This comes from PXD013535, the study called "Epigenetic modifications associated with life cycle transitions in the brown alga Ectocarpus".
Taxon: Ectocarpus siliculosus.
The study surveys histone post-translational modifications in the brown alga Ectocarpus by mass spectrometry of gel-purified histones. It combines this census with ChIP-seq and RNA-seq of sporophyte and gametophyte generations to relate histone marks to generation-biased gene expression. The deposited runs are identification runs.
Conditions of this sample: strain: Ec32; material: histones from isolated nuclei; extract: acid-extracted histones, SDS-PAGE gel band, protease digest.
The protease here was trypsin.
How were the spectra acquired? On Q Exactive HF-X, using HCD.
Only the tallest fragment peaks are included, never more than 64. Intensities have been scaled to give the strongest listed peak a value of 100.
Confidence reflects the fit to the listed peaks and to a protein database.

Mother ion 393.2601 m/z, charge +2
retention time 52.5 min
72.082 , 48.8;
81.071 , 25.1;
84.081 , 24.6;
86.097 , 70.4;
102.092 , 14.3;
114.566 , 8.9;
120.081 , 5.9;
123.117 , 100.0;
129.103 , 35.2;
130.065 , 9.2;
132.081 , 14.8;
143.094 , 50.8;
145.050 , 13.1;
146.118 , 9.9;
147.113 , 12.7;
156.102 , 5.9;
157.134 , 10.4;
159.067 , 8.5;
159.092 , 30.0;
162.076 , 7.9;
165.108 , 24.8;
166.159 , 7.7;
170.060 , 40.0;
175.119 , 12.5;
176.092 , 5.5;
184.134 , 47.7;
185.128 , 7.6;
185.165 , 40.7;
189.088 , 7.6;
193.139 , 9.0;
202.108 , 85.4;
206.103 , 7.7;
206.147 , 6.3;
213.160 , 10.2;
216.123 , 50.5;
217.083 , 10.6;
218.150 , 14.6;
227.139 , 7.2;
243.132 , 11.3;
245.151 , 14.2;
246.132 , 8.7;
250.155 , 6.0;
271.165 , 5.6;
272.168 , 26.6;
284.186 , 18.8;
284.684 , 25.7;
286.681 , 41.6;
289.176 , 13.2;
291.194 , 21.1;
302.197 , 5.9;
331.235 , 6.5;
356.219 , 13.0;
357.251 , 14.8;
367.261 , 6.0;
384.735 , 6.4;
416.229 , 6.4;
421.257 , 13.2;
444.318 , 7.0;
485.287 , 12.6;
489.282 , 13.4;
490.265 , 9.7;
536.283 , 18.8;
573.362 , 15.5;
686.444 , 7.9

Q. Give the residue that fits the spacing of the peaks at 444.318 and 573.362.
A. A difference of 129.044 is observed; it matches glutamate (E), residue mass 129.043.

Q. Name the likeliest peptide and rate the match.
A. VLELLAK, 0.98

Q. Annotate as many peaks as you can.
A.
  147.113 y1
  218.150 y2
  331.235 y3
  444.318 y4
  573.362 y5
  686.444 y6
  213.160 b2
  129.103 y1-H2O
  185.165 a2
  72.082 immonium V
  84.081 immonium K-NH3
  86.097 immonium L/I

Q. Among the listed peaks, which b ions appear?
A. b2.

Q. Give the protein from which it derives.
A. DNA replication licensing factor MCM3 (Esi_0029_0091, D7FVC8), residues 314 to 320 (shared; other genes: 2).

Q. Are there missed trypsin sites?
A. None.

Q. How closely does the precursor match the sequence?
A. The calculated m/z is 393.2602, so the error is -0.2 ppm.